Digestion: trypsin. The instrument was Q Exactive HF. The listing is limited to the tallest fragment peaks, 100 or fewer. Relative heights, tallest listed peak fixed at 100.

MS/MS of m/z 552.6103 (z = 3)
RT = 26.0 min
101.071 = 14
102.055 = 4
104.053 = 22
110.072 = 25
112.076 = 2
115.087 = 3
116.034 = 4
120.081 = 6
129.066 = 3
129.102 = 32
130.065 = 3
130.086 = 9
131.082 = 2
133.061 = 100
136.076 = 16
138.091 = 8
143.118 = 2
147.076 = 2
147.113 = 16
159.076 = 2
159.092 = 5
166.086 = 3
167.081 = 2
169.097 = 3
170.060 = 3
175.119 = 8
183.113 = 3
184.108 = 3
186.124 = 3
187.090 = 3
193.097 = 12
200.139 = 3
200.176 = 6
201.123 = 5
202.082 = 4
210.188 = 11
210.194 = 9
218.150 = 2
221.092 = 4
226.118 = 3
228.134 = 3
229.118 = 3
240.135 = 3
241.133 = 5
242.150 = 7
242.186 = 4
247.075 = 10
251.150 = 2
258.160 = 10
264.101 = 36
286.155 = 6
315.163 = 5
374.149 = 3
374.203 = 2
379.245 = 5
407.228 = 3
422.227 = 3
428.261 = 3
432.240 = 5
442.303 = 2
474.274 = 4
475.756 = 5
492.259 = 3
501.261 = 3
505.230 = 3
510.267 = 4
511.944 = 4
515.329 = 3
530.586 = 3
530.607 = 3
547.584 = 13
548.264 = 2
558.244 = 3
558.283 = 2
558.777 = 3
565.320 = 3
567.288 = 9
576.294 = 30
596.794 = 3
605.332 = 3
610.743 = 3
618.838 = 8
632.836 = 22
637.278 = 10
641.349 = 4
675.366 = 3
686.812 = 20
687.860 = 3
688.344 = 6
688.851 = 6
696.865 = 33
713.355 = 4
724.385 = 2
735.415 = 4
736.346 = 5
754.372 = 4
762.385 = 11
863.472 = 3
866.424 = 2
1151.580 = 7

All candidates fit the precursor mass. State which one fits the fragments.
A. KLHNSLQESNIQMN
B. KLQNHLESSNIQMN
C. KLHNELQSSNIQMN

C fits best. For the b and y ions, the match counts are 10 for A, 11 for B and 13 for C.

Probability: 99%
Fragment annotation:
* 133.06 = y1
* 264.10 = y2
* 242.19 = b2
* 379.25 = b3
* 735.42 = b6
* 863.47 = b7
* 432.24 = b7++
* 475.76 = b8++
* 1151.58 = b10
* 576.29 = b10++
* 632.84 = b11++
* 696.87 = b12++
* 762.39 = b13++
* 116.03 = y1-NH3
* 247.08 = y2-NH3
* 374.15 = y3-H2O
* 510.27 = b9-H2O++
* 567.29 = b10-H2O++
* 687.86 = b12-H2O++
* 200.14 = int(NI-CO)
* 202.08 = int(SN)
* 228.13 = int(NI)
* 242.15 = int(LQ)
* 251.15 = int(LH)
* 101.07 = Imm-Q
* 102.06 = Imm-E
* 104.05 = Imm-M
* 110.07 = Imm-H